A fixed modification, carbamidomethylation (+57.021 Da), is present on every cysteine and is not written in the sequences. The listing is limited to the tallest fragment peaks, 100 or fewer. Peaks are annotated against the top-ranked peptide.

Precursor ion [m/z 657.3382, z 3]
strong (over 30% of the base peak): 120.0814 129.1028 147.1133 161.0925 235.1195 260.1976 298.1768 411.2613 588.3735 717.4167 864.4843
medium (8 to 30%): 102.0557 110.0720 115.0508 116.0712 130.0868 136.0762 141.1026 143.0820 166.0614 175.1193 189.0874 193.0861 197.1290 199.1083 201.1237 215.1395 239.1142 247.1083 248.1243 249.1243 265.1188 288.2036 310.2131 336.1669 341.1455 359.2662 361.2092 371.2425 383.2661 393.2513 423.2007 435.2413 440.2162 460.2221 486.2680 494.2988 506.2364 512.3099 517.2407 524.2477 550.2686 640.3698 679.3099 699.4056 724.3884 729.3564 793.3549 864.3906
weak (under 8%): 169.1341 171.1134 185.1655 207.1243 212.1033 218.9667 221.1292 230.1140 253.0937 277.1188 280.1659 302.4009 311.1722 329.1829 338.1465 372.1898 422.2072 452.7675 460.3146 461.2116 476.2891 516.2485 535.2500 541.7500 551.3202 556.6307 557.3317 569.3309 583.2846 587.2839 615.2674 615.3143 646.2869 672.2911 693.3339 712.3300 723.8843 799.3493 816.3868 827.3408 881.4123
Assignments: y1 +K 147.11; y2 +L 260.20; y3 +V 359.27; y4 +T 460.31; y6 +GA 588.37; y7 +E 717.42; y8 +F 864.48; y12^2 723.88; b2 +TS 189.09; b4 +PH 423.20; b4^2 212.10; b5 +T 524.25; b8 +PNE 864.39; y1-H2O 129.10; y1-NH3 130.09; y7-H2O 699.41; b5-H2O 506.24; a2 161.09; int GAT 230.11; int GATV 329.18; int PHT 336.17; int PNE 341.15; int PNEK(gg) 583.28; E immonium 102.06; H immonium 110.07; F immonium 120.08; y12^2 isotope 724.39
Best candidate: TSPHTPNEK(gg)FEGATVLK
Estimated probability: 0.99
PTMs: a diglycine remnant of ubiquitin on K9
Chemical formula: C86H136N24O29
Explained intensity: 39%
Cleavages seen: 11 of 16
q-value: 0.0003
Species: Homo sapiens
Precursor neutral mass: 1968.993 Da

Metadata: The sample derives from Homo sapiens. Sample details: strain: U2OS; material: cells; treatment: MG132 (proteasome inhibitor); dose: 10 µM; time: 4 h; medium: DMEM with 10% fetal bovine serum; extract: diGly (K-ε-GG) antibody enrichment; fraction: pool P2. Enzyme used for proteolysis: trypsin. Instrument = Q Exactive; fragmentation = HCD.